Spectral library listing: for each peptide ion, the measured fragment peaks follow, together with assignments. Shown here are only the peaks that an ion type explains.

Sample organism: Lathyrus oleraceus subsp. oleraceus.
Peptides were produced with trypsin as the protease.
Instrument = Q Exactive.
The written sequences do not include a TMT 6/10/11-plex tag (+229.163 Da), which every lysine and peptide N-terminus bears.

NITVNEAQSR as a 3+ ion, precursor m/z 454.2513
112.087   3% immonium R-NH3
158.092   10% y1-NH3
175.119   18% y1
200.103   4% internal-AQ
214.119   3% internal-VN
216.098   5% internal-QS
226.082   4% internal-NE-H2O
230.170   19% intact tag
244.093   11% internal-NE
245.125   8% y2-NH3
262.150   10% y2
315.130   6% internal-NEA
316.218   13% a1
344.213   100% b1
372.199   3% y3-H2O
373.183   9% y3-NH3
390.209   17% y3
429.302   42% a2
443.236   2% y4-H2O
457.297   53% b2
461.247   31% y4
530.350   6% a3
540.335   44% b3-H2O
558.345   42% b3
572.280   4% y5-H2O
590.290   14% y5
629.419   4% a4
639.402   3% b4-H2O
657.414   8% b4
687.306   11% y6-NH3
704.333   24% y6
771.457   4% b5
786.375   4% y7-NH3
803.397   5% y7
Estimated confidence: 99%